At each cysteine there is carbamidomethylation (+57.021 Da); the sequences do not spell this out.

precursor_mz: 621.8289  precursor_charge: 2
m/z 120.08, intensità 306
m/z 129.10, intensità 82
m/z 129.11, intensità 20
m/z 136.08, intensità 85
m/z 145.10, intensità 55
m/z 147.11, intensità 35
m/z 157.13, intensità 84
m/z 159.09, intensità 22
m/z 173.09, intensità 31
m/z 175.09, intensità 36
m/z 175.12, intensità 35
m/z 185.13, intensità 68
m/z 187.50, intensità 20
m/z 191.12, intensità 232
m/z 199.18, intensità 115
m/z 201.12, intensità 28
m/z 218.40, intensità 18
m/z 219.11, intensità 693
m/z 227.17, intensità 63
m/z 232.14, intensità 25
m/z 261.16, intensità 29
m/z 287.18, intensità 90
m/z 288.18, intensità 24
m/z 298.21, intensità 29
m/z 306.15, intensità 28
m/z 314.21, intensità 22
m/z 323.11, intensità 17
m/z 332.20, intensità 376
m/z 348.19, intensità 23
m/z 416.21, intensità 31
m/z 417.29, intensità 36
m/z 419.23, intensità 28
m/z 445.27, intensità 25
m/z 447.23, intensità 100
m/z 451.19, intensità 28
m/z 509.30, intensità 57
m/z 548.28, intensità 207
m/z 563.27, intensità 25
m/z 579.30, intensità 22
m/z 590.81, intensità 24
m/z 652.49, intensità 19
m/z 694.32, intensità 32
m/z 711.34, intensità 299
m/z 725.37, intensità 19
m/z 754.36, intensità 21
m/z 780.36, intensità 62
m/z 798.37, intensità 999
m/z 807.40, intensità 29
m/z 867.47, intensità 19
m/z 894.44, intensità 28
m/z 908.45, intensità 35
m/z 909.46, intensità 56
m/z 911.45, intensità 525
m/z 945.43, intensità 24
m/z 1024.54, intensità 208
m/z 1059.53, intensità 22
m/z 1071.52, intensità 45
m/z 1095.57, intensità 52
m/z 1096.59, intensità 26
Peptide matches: {"FALLSYTSQGR": "99%"}
Mods: none | Molecular formula: C56H87N15O17 | Share of listed intensity explained: 81% | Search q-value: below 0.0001 | Species: Caenorhabditis elegans | Precursor neutral mass: 1241.643 Da | Order not shown by the fragments: S8-Q9
What each peak is: immonium F = 120.08 | immonium R = 129.11 | immonium Y = 136.08 | internal AL-28 = 157.13 | y1 = 175.12 | internal AL = 185.13 | a2 = 191.12 | internal LL-28 = 199.18 | internal LS = 201.12 | b2 = 219.11 | internal LL = 227.17 | y2 = 232.14 | internal ALL = 298.21 | internal LLS = 314.21 | b3 = 332.20 | a4 = 417.29 | b4 = 445.27 | y4 = 447.23 | y5 = 548.28 | y6 = 711.34 | y7-18 = 780.36 | y7 = 798.37 | y8 = 911.45 | y9 = 1024.54 | y10 = 1095.57

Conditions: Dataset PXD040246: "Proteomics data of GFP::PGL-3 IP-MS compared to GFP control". The sample comes from Caenorhabditis elegans. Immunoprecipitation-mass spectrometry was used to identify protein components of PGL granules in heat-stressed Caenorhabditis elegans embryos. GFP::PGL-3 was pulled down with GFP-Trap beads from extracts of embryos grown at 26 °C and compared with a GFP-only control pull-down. Conditions of this sample: material: embryos; treatment: heat stress (26 °C); extract: GFP-Trap immunoprecipitation. Proteins were subjected to digestion with trypsin. The instrument in this experiment was Orbitrap Exploris 480; ions were fragmented by HCD.